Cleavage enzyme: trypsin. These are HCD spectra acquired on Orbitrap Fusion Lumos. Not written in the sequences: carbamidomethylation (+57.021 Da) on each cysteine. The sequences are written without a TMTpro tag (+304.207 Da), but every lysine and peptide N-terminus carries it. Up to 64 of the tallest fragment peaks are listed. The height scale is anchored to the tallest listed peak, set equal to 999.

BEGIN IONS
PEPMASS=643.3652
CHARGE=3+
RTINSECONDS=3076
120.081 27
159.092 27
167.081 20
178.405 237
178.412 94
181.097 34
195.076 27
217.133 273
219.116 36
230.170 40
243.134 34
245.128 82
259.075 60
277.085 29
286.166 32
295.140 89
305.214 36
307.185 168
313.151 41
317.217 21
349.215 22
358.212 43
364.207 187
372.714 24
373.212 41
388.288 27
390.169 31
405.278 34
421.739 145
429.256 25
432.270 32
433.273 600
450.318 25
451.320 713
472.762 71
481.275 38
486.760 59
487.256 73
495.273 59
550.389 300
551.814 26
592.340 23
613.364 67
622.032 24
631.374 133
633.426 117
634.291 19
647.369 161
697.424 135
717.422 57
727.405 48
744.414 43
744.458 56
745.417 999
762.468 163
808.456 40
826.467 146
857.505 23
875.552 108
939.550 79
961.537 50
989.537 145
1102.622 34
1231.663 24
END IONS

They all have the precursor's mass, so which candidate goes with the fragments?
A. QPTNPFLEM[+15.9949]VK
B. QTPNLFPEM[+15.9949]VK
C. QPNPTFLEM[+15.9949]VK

Option A. Counting the matched b and y ions gives 13 for A, 11 for B and 10 for C.

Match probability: 0.99
Interpreted peaks: {"b4": 745.417, "y1": 451.320, "b1": 433.273, "y2": 550.389, "internal PF-CO": 217.133, "y4-CH4SO": 762.468, "y4": 826.467, "b6": 989.537, "y3": 697.424, "b3": 631.374, "y3-CH4SO": 633.426, "y5-CH4SO": 875.552, "internal PTN-H2O": 295.140, "internal PF": 245.128, "y5": 939.550, "internal PFLE": 487.256, "b3-H2O": 613.364, "internal EM[+15.9949]-H2O": 259.075, "a4": 717.422, "a6": 961.537, "b4-H2O": 727.405, "internal PFL": 358.212, "internal PTN": 313.151, "y4-H2O": 808.456, "tag ion": 305.214, "a1": 405.278, "internal LE": 243.134, "b7": 1102.622, "internal LEM[+15.9949]": 390.169, "internal EM[+15.9949]": 277.085, "immonium F": 120.081, "b8": 1231.663, "p-CH4SO 3+": 622.032, "y7 2+": 592.340, "y3 2+": 349.215, "y3-CH4SO 2+": 317.217, "internal PFLEM[+15.9949]": 634.291}